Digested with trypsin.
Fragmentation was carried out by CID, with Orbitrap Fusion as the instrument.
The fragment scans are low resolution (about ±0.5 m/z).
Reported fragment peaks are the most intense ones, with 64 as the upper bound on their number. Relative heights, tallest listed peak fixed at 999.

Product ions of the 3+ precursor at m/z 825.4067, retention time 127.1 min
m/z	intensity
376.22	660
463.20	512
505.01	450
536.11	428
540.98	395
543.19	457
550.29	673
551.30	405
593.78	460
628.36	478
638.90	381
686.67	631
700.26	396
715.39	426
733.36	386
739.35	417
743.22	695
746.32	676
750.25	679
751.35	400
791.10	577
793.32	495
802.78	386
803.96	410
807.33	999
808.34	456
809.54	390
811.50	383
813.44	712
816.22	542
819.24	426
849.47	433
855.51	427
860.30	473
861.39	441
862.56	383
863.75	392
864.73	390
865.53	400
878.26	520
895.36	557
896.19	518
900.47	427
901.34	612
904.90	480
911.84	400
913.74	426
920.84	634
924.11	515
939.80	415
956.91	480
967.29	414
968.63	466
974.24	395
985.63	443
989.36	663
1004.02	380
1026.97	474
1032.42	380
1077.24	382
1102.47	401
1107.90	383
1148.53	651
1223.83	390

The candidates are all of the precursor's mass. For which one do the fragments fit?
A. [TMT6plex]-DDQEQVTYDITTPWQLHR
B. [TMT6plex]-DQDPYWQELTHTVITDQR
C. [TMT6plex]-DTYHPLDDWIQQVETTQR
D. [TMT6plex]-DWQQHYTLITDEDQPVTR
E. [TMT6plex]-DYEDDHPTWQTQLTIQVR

[TMT6plex]-DTYHPLDDWIQQVETTQR, option C.

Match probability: 0.99
Labelled peaks:
| m/z | ion |
|---|---|
| 733.36 | y6 |
| 746.32 | b4 |
| 807.33 | b11^2 |
| 816.22 | y13^2 |
| 920.84 | b13^2 |
| 985.63 | b14^2 |
| 989.36 | y8 |
| 1102.47 | y9 |